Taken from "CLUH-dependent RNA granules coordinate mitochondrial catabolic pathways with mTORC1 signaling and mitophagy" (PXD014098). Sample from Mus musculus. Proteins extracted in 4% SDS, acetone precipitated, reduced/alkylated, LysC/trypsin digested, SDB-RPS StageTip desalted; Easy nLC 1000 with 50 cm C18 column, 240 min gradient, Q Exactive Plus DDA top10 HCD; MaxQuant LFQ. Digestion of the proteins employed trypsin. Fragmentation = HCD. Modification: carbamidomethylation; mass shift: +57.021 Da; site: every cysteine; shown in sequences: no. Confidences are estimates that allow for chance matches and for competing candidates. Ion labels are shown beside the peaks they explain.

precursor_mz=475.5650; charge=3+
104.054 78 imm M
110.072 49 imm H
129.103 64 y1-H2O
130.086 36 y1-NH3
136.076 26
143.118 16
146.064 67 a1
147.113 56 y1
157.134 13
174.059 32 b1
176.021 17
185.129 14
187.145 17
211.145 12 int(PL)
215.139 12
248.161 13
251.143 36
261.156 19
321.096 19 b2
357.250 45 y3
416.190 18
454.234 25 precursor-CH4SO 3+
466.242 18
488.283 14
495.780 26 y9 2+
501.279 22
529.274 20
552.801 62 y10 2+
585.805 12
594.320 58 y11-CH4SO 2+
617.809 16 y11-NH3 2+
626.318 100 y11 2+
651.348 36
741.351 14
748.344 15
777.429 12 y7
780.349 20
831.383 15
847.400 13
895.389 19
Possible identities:
  (+42.01)-MM(+15.99)NGRPGHEPLK, very high
Mods: acetylation on the N-terminus and oxidation on M2 | Molecular formula: C59H97N19O18S2 | Error: +2.2 ppm | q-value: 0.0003 | Order not fixed by the main ion series: G4-R5, P6-E9, P10-L11